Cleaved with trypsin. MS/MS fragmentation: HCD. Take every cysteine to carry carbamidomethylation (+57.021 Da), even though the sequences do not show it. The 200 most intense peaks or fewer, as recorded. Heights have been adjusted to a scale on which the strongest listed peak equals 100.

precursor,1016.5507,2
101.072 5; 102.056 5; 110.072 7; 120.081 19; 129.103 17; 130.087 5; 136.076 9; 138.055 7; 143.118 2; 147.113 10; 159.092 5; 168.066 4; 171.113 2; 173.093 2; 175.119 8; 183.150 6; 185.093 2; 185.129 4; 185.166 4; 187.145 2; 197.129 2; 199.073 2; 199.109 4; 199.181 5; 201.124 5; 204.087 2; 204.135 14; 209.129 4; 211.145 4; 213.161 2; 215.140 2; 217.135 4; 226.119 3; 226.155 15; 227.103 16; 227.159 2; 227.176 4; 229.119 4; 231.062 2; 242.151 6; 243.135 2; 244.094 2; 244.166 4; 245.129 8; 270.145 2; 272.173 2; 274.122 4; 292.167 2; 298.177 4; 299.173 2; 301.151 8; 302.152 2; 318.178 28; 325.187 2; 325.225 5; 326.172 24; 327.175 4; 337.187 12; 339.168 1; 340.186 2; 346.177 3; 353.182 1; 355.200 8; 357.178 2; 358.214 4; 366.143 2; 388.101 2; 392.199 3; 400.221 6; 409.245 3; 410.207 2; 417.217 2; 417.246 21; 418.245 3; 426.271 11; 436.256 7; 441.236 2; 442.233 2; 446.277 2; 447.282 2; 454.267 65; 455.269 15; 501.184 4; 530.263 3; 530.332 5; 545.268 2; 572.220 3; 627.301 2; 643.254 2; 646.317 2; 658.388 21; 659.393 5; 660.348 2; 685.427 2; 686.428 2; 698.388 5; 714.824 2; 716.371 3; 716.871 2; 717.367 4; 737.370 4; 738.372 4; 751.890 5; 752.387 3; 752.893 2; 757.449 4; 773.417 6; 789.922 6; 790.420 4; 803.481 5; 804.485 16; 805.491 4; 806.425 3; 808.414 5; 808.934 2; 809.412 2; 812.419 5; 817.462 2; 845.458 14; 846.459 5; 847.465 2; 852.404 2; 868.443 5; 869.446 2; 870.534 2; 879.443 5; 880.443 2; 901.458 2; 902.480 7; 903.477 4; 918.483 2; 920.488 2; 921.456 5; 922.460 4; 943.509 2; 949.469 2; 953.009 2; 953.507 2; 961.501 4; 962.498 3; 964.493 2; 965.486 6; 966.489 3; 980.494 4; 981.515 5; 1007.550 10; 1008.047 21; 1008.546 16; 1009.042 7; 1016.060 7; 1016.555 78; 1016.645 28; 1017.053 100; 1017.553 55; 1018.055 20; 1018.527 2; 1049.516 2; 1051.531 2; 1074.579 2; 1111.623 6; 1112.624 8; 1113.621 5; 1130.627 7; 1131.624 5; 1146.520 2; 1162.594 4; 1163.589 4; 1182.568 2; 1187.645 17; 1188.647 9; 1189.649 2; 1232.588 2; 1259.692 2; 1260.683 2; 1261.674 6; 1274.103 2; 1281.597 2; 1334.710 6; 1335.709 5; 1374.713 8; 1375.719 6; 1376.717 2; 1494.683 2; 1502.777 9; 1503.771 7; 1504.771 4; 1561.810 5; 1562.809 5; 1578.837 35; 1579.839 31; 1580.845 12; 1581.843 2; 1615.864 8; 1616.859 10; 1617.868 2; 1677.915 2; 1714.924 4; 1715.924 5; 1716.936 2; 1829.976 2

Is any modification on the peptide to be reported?
Modifications to report: none.

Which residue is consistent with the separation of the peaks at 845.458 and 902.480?
The residue matching the gap of 57.022 is glycine (G), residue mass 57.021.

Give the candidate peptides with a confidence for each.
KPEVPFFGPLFDGAIVNGK
Confidence in the match: almost certain

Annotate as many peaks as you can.
102.056 E immonium, 120.081 F immonium, 129.103 y1-H2O, 130.087 y1-NH3, 147.113 y1, 183.150 PL-CO internal, 185.129 AI internal, 185.166 IV-CO internal, 197.129 VP internal, 199.109 PE-CO internal, 201.124 EV-CO internal, 204.135 y2, 209.129 b2-NH3, 211.145 PL internal, 213.161 IV internal, 217.135 PF-CO internal, 226.155 b2, 227.103 PE internal, 227.159 b2 13C, 229.119 EV internal, 242.151 GAI internal, 244.094 DGA internal, 245.129 PF internal, 301.151 y3-NH3, 302.152 FGP internal, 318.178 y3, 326.172 PEV internal, 327.175 PEV internal 13C, 337.187 b3-H2O, 355.200 b3, 357.178 DGAI internal, 358.214 PLF internal, 392.199 PFF internal, 400.221 y4-NH3, 417.246 y4, 426.271 a4, 436.256 b4-H2O, 454.267 b4, 455.269 b4 13C, 530.263 PLFDG internal, 530.332 y5, 658.388 y7, 659.393 y7 13C, 698.388 b6, 716.371 b13^2+, 716.871 b13^2+ 13C, 717.367 PEVPFF internal, 751.890 b14^2+, 752.387 b14^2+ 13C, 752.893 b14^2+ 13C2, 773.417 y8, 789.922 y15^2+, 790.420 y15^2+ 13C, 817.462 a7, 845.458 b7, 846.459 b7 13C, 847.465 b7 13C2, 902.480 b8, 903.477 b8 13C, 920.488 y9, 981.515 b9-H2O, 1007.550 parent-H2O^2+, 1008.047 parent-NH3^2+, 1008.546 parent-NH3^2+ 13C, 1009.042 parent-NH3^2+ 13C2, 1016.555 parent^2+, 1017.053 parent^2+ 13C, 1017.553 parent^2+ 13C2, 1018.055 parent^2+ 13C3, 1112.624 b10, 1113.621 b10 13C, 1130.627 y11, 1131.624 y11 13C, 1187.645 y12, 1188.647 y12 13C, 1189.649 y12 13C2, 1259.692 b11, 1334.710 y13, 1335.709 y13 13C, 1374.713 b12, 1375.719 b12 13C, 1376.717 b12 13C2, 1502.777 b14, 1503.771 b14 13C, 1504.771 b14 13C2, 1561.810 y15-NH3, 1562.809 y15-NH3 13C, 1578.837 y15, 1579.839 y15 13C, 1580.845 y15 13C2, 1581.843 y15 13C3, 1615.864 b15, 1616.859 b15 13C, 1617.868 b15 13C2, 1677.915 y16, 1714.924 b16, 1715.924 b16 13C, 1716.936 b16 13C2

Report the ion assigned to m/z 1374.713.
You are looking at b12 at m/z 1374.713, which corresponds to the first 12 residues (KPEVPFFGPLFD), charge 1+.

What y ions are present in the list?
y1, y2, y3, y4, y5, y7, y8, y9, y11, y12, y13, y15 and y16.